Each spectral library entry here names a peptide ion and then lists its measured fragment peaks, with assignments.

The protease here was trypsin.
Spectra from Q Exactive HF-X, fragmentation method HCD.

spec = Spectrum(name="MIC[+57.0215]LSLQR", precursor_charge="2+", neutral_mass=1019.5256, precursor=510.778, Mz=[102.057, 104.055, 110.073, 120.083, 129.104, 130.089, 133.045, 136.078, 147.115, 159.094, 172.118, 175.121, 185.168, 187.147, 197.131, 199.183, 203.106, 215.142, 216.853, 217.140, 227.179, 231.102, 233.132, 237.127, 243.138, 245.135, 246.131, 246.185, 261.127, 262.126, 265.122, 274.127, 300.928, 303.182, 309.186, 351.208, 360.197, 381.174, 405.168, 419.519, 427.196, 445.202, 460.296, 466.236, 501.793, 503.301, 538.772, 573.380, 580.280, 592.280, 595.313, 616.388, 644.850, 660.413, 693.369, 759.486, 761.345, 776.419, 778.355, 789.416, 794.415, 889.525, 907.417, 922.548], h=[35, 108, 37, 180, 136, 88, 95, 148, 178, 134, 165, 122, 77, 152, 92, 999, 61, 374, 49, 698, 211, 53, 432, 36, 115, 100, 83, 47, 377, 65, 41, 56, 70, 34, 33, 182, 63, 47, 75, 33, 35, 152, 85, 70, 84, 232, 60, 60, 204, 146, 113, 217, 85, 335, 131, 365, 35, 663, 210, 46, 980, 67, 83, 190], label=["", "imm(M)", "", "", "", "", "imm(C(cam))", "", "", "", "", "y1+", "", "", "", "", "", "", "", "a2+", "", "", "", "", "", "b2+", "", "", "", "", "", "", "", "y2+", "", "", "", "", "b3+", "", "", "", "", "", "", "y4+", "", "", "", "", "", "y5+", "", "", "", "", "", "y6+", "", "", "", "", "", ""])
Certainty: 95%

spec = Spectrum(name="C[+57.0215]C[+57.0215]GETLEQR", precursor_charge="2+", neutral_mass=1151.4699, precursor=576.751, Mz=[101.073, 110.073, 129.104, 130.088, 131.083, 133.045, 136.078, 139.052, 147.115, 159.094, 161.040, 175.122, 178.067, 183.115, 183.152, 193.100, 200.142, 204.083, 211.147, 213.036, 215.142, 218.153, 221.095, 223.158, 228.138, 238.121, 243.137, 251.154, 287.084, 293.078, 303.182, 304.046, 321.073, 326.212, 331.238, 349.155, 353.697, 376.158, 378.095, 426.259, 432.226, 448.223, 458.258, 461.294, 478.275, 507.140, 543.320, 545.311, 567.744, 607.321, 642.391, 646.361, 706.390, 741.461, 775.404, 805.460, 814.420, 832.428, 852.494, 869.518, 911.402, 916.495, 933.523, 992.459], h=[515, 72, 150, 82, 108, 294, 410, 160, 165, 132, 70, 140, 721, 76, 66, 999, 123, 63, 287, 97, 129, 154, 328, 154, 62, 75, 71, 349, 70, 107, 308, 66, 262, 249, 91, 398, 65, 70, 116, 96, 210, 81, 341, 87, 134, 64, 89, 213, 173, 259, 235, 459, 515, 284, 136, 432, 77, 956, 99, 67, 109, 131, 128, 161], label=["imm(Q)", "", "", "", "", "a1+", "", "", "", "", "", "y1+", "", "", "", "", "", "", "", "", "", "", "", "", "", "", "", "", "", "a2+", "y2+", "", "b2+", "", "", "", "", "", "b3+", "", "y3+", "", "", "", "", "b4+", "", "y4+", "prec-H2O++", "", "", "y5+", "", "", "y6+", "", "y7-H2O+", "y7+", "", "", "", "", "", "y8+"])
Certainty: 99%